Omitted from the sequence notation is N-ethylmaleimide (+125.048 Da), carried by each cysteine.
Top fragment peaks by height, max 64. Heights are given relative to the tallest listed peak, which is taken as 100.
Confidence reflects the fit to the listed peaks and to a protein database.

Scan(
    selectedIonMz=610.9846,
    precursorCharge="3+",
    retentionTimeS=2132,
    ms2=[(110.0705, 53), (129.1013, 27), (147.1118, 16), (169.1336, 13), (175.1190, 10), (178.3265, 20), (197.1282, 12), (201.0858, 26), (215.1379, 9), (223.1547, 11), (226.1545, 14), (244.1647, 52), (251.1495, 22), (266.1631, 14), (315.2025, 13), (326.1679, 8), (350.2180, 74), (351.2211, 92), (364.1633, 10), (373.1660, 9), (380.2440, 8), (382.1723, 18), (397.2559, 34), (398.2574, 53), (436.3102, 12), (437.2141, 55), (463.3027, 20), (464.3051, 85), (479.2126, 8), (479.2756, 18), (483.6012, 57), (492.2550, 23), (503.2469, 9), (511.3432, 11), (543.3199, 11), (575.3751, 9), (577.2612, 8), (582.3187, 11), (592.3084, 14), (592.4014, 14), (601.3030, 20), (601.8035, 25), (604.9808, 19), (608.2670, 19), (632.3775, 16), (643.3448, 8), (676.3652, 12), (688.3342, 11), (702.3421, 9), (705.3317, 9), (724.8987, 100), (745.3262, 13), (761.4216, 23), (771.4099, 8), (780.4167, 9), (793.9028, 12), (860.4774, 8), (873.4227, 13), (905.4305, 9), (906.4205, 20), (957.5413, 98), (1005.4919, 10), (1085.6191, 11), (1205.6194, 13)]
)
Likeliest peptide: (-17.03)-QAAEPEHKPVEGFIAPK
Confidence in the match: very high
Modifications: cyclisation to pyroglutamate on the N-terminus
Calculated monoisotopic mass: 1829.9312 Da
Backbone bonds with an ion: 11 of 16
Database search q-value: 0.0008
Matched peaks: Imm-H (110.0705); y1-H2O (129.1013); y1 (147.1118); y2-H2O (226.1545); y2 (244.1647); y3 (315.2025); int PVE (326.1679); int PEH (364.1633); y9++ (479.2756); int PEHK (492.2550); y10++ (543.3199); parent-H2O+++ (604.9808); y6 (632.3775); int PVEGFI (643.3448); y12++ (676.3652); b13++ (702.3421); y13++ (724.8987); y7 (761.4216); y14-H2O++ (780.4167); y8 (860.4774); y9 (957.5413); y10 (1085.6191)

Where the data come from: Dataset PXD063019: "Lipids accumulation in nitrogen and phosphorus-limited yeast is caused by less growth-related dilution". The study covers Yarrowia lipolytica and Rhodotorula toruloides. Sample details: strain: IFO0880; material: cells; method: label-free data-dependent acquisition, Orbitrap Fusion Lumos. Protein cleavage by trypsin. Peptides were fragmented with HCD.